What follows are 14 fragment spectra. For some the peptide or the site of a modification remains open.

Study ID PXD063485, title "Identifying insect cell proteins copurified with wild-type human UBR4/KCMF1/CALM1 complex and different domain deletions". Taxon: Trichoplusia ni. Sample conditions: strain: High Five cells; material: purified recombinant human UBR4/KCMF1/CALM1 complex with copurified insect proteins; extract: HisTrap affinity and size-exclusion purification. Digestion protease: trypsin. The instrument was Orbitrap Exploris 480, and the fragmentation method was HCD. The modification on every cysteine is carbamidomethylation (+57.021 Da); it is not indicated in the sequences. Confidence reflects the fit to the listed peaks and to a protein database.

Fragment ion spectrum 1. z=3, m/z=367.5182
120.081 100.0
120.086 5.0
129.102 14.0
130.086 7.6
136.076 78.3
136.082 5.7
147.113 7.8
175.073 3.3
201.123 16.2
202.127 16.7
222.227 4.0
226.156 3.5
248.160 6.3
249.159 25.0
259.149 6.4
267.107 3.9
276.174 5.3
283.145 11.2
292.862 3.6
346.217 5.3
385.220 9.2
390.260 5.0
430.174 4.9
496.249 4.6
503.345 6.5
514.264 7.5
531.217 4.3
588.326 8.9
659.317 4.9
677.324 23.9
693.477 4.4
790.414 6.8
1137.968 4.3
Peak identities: {"F immonium": 120.08, "y1-H2O": 129.10, "y1-NH3": 130.09, "Y immonium": 136.08, "y1": 147.11, "y2": 248.16, "int(EH)": 267.11, "a2": 283.15, "y3": 385.22, "int(YEH)": 430.17, "y4-H2O": 496.25, "y4": 514.26, "int(YEHT)": 531.22, "y5-H2O": 659.32, "y5": 677.32, "y6": 790.41}
Call: FYLYEHTK [98%]

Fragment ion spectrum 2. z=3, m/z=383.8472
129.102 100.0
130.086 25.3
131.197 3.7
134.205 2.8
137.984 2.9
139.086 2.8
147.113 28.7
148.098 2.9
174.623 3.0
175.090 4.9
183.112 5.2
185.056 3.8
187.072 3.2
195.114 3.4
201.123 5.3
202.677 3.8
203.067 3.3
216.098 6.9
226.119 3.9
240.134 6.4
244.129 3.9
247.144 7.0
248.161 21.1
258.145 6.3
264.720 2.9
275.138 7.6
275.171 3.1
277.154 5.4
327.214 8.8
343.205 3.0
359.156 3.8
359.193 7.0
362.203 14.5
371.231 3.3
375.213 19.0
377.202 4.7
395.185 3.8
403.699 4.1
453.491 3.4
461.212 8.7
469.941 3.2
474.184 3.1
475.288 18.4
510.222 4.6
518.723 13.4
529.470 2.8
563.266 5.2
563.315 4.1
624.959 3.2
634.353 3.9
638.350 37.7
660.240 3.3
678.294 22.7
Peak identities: {"y1-H2O": 129.10, "y1-NH3": 130.09, "y1": 147.11, "a2": 201.12, "y2": 248.16, "int(DDK)": 359.16, "y3-H2O": 359.19, "y3": 377.20, "y7-NH3^2": 395.19, "y7^2": 403.70, "y8^2": 461.21, "int(DDKD)": 474.18, "y9^2": 518.72, "y5": 563.27, "y6": 678.29}
Call: LDDKDADETK [99%]

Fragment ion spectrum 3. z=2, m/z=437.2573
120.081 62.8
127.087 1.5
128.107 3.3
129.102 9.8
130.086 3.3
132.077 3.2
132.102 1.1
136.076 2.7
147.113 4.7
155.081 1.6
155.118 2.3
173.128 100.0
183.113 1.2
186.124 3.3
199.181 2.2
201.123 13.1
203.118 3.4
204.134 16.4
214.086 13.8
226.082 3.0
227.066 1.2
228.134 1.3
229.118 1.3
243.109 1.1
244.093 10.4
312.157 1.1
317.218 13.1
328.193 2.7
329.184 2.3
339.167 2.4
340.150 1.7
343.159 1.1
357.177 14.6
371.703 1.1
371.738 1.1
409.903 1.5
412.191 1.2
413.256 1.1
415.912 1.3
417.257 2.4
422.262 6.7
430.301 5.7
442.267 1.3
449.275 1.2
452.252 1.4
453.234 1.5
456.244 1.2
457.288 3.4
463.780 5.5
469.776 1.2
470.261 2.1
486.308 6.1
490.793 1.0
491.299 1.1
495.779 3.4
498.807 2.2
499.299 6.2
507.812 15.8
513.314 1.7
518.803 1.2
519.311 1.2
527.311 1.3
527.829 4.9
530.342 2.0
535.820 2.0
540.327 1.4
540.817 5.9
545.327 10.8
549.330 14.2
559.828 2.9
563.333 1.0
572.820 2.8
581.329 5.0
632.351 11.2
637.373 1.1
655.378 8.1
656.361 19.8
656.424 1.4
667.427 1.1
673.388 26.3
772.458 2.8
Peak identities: {"y1-H2O": 129.10, "y1-NH3": 130.09, "y1": 147.11, "a2": 173.13, "b2-H2O": 183.11, "y2-H2O": 186.12, "b2": 201.12, "y2": 204.13, "int(VQ)": 228.13, "int(DI)": 229.12, "int(QD)": 244.09, "b3-NH3": 312.16, "y3": 317.22, "y6-H2O^2": 328.19, "b3": 329.18, "int(VQD)": 343.16, "int(QDI)": 357.18, "y4": 430.30, "int(VQDI)": 456.24, "int(QDIL)": 470.26, "y5": 545.33, "y6-H2O": 655.38, "y6-NH3": 656.36, "y6": 673.39, "y7": 772.46}
Call: TVQDILGK [98%]

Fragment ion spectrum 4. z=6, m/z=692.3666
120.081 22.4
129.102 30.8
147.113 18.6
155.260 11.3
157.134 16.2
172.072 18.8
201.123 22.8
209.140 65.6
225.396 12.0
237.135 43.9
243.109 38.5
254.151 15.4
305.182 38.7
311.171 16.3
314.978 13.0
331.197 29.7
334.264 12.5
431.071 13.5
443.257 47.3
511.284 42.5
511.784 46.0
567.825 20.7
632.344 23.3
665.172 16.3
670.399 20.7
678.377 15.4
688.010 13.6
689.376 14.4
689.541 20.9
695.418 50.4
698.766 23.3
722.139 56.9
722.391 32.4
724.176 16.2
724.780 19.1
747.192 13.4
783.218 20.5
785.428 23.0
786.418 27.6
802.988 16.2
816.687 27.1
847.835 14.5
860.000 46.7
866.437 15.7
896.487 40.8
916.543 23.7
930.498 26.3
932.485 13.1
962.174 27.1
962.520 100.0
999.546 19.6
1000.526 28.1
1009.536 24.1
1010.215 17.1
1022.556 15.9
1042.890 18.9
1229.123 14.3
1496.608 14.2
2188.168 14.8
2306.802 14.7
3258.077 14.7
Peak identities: -
Call: no reliable match

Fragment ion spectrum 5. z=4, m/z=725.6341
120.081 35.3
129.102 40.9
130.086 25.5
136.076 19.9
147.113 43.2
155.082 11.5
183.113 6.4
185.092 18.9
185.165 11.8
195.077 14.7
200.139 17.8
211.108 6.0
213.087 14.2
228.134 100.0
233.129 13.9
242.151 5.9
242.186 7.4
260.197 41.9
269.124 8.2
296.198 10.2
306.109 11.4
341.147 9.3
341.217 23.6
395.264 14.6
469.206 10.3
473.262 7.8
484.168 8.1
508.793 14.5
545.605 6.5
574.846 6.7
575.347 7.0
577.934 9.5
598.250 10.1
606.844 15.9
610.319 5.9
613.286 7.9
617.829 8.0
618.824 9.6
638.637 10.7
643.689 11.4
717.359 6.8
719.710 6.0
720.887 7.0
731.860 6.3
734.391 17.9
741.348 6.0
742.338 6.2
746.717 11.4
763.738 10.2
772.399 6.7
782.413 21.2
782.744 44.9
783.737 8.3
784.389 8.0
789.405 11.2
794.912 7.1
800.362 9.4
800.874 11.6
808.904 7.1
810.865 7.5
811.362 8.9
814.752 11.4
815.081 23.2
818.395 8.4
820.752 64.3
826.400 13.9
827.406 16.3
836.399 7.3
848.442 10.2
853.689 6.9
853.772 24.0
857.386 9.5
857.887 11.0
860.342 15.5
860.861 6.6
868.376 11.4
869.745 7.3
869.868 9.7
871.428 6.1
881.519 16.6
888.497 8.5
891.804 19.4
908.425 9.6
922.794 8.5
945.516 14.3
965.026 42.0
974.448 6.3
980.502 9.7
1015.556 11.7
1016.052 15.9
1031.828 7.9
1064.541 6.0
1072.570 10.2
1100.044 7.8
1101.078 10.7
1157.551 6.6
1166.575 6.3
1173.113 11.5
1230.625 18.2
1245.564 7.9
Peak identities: {"y1-H2O": 129.10, "y1-NH3": 130.09, "Y immonium": 136.08, "y1": 147.11, "a2": 200.14, "b2-NH3": 211.11, "b2": 228.13, "b3": 341.22, "y17^3": 643.69, "y20^3": 734.39, "y22^3": 782.41, "y22^3 isotope": 782.74, "y23^3": 820.75, "y24^3": 853.77, "y17^2": 965.03, "y18^2": 1015.56, "y18^2 isotope": 1016.05, "y19^2": 1072.57, "y20^2": 1101.08, "y22^2": 1173.11, "y23^2": 1230.63}
Call: LNLVDGSGNTPHYSLRTLCRALTAAAK [90%]

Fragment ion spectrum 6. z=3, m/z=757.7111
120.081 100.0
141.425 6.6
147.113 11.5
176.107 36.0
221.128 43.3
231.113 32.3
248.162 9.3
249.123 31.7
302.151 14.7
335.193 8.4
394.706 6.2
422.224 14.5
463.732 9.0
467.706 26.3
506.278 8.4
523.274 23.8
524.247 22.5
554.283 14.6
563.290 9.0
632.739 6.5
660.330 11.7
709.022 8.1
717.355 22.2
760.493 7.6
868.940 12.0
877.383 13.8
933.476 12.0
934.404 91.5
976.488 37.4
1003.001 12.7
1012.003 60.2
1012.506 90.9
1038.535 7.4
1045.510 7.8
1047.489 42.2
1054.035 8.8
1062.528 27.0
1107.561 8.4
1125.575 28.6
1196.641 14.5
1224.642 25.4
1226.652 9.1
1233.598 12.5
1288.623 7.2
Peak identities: -
Call: none found

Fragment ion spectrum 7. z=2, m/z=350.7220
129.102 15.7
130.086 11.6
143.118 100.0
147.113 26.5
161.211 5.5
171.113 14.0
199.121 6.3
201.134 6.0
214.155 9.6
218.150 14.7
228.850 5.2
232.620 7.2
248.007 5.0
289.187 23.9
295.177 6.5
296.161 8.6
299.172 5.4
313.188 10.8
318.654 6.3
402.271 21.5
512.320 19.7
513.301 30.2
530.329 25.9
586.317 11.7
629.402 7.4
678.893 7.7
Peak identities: {"y1-H2O": 129.10, "y1-NH3": 130.09, "a2": 143.12, "y1": 147.11, "b2": 171.11, "y2": 218.15, "y3": 289.19, "b3": 299.17, "int(QIA)": 313.19, "y4": 402.27, "y5-NH3": 513.30, "y5": 530.33, "y6": 629.40}
Call: AVQIAAK [95%]

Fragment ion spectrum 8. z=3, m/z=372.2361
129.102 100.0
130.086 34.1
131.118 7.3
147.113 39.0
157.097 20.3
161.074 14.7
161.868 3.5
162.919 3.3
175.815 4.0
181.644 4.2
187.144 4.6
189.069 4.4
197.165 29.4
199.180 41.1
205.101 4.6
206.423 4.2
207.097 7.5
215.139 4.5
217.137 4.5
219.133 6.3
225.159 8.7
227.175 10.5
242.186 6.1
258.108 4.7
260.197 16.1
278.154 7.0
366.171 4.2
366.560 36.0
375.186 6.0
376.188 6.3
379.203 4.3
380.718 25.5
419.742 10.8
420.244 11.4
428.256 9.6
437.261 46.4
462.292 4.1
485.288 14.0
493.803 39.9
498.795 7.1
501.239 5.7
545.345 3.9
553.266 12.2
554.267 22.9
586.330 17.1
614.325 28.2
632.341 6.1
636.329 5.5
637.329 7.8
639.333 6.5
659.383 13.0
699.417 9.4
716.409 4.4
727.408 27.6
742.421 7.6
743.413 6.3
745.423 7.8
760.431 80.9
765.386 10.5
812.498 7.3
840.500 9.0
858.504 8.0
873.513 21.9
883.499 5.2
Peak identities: {"y1-H2O": 129.10, "y1-NH3": 130.09, "y1": 147.11, "int(IT-CO)": 187.14, "int(II-CO)": 199.18, "int(IT)": 215.14, "b2-NH3": 225.16, "int(II)": 227.18, "b2": 242.19, "y2": 260.20, "p-NH3^3": 366.56, "y6^2": 380.72, "b7-NH3^2": 419.74, "b7-NH3^2 isotope": 420.24, "b7^2": 428.26, "y7^2": 437.26, "y8-NH3^2": 485.29, "y8^2": 493.80, "int(TNRE)": 501.24, "y4": 545.35, "y5": 659.38, "y6-H2O": 742.42, "y6": 760.43, "y7": 873.51}
Call: KIITNREIK [98%]

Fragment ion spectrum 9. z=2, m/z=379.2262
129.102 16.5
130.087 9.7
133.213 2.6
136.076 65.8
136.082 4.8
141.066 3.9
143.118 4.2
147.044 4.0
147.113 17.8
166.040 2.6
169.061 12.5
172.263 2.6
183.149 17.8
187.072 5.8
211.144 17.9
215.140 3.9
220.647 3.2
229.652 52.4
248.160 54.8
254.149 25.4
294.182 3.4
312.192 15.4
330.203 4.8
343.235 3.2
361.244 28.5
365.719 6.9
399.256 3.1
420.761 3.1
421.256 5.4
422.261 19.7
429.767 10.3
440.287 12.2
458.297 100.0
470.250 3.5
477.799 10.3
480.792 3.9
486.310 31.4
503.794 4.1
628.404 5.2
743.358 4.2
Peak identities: {"y1-H2O": 129.10, "y1-NH3": 130.09, "y1": 147.11, "b2-H2O": 169.06, "int(IP-CO)": 183.15, "b2": 187.07, "int(IP)": 211.14, "int(LT)": 215.14, "y4-H2O^2": 220.65, "y4^2": 229.65, "y2": 248.16, "int(PLT-H2O)": 294.18, "int(PLT)": 312.19, "y3-H2O": 343.24, "y3": 361.24, "y4-H2O": 440.29, "y4": 458.30, "y6": 628.40}
Call: EGIPLTK [98%]

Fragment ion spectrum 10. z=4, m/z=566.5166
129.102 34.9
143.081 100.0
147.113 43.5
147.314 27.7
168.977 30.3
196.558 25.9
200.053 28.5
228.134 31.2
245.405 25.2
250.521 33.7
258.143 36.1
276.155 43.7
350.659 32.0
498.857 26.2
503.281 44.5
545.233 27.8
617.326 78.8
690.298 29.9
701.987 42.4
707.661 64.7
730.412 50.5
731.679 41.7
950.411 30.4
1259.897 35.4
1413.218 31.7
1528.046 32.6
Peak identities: {"y1-H2O": 129.10, "b2": 143.08, "y1": 147.11, "int(LN)": 228.13, "y2-H2O": 258.14, "y2": 276.16, "y4": 503.28, "y5": 617.33, "y18^3": 707.66, "y6": 730.41}
Call: AASDNRNSKDEESELNNLEK [90%]

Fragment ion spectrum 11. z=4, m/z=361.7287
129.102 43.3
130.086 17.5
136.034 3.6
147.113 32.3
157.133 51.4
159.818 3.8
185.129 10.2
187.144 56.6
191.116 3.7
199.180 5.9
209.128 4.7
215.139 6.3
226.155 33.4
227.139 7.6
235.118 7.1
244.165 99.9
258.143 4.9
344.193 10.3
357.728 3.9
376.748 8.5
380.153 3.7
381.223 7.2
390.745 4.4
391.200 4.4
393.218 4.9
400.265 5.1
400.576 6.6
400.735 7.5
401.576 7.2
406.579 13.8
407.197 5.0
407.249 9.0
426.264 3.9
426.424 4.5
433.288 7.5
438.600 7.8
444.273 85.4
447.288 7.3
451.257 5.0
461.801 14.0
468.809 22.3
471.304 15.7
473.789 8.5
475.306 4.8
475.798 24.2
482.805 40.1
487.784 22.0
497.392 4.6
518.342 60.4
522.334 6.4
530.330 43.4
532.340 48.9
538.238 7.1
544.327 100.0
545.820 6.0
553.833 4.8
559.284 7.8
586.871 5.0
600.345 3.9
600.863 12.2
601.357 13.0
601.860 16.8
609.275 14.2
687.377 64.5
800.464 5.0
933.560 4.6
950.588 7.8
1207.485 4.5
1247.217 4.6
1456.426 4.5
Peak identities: {"y1-H2O": 129.10, "y1-NH3": 130.09, "y1": 147.11, "y3^2": 191.12, "a2": 199.18, "y2-H2O": 226.16, "y2-NH3": 227.14, "y2": 244.17, "y3": 381.22, "b7^2": 390.75, "y11^3": 406.58, "y12^3": 444.27, "b8^2": 447.29, "b9^2": 482.81, "b10^2": 532.34}
Call: ILSRPRGIAVHPK [98%]

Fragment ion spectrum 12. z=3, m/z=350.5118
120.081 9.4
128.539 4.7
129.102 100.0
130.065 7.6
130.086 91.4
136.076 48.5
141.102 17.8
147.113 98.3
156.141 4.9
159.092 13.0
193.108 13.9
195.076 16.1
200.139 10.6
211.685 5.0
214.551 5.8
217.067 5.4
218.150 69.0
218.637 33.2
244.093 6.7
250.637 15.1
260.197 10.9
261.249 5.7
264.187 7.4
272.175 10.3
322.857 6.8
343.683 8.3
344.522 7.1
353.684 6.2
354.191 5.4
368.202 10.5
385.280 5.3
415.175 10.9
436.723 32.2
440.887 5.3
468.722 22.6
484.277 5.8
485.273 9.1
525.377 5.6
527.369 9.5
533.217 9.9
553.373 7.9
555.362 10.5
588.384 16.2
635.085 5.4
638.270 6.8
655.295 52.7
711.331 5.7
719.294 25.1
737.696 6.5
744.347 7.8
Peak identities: -
Call: unknown

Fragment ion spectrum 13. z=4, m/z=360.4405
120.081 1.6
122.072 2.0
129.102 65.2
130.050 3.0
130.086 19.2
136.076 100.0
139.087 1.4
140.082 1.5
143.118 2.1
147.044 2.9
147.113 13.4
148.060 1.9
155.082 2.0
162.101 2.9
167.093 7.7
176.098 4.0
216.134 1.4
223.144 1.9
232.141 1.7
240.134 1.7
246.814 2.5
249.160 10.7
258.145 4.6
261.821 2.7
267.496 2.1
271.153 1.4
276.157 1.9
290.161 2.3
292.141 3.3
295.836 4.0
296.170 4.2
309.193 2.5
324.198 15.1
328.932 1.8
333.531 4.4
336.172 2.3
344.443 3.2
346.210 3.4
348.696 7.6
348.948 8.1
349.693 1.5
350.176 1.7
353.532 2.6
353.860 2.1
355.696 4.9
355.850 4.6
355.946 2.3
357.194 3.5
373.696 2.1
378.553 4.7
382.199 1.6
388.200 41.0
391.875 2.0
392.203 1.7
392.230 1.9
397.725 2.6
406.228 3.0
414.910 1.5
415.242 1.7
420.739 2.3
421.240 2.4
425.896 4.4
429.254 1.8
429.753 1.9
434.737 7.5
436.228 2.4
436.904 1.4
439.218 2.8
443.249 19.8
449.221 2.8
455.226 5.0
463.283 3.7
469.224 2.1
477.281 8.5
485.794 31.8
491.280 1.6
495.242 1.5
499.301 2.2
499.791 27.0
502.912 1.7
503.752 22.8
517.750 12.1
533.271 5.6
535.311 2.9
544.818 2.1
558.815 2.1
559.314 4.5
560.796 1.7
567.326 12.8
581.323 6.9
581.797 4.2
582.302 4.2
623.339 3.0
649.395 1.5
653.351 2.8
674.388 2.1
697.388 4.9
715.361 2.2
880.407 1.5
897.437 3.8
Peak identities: -
Call: no peptide assigned

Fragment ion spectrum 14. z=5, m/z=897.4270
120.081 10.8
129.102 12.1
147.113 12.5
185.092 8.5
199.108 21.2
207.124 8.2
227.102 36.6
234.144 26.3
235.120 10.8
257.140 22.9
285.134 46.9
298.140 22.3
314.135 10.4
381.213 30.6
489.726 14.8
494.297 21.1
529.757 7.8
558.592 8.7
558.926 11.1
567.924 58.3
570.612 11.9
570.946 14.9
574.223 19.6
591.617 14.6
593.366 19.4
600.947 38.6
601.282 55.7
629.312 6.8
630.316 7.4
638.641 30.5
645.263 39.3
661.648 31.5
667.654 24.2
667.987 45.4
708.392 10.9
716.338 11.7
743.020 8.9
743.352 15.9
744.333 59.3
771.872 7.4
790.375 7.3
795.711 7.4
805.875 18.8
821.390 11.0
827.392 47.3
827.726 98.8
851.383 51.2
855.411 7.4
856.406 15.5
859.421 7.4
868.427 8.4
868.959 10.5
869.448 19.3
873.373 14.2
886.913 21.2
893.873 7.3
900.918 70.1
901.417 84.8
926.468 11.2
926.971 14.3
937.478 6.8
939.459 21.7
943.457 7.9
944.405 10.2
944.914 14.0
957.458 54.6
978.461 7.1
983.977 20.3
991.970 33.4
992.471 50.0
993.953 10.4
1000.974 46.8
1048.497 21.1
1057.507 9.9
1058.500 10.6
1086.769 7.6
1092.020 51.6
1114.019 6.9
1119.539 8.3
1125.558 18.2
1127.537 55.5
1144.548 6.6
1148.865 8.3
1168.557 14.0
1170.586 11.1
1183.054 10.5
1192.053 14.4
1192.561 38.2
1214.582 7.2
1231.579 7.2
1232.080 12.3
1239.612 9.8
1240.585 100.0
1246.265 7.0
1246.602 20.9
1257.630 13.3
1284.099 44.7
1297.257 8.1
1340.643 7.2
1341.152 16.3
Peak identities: -
Call: no peptide assigned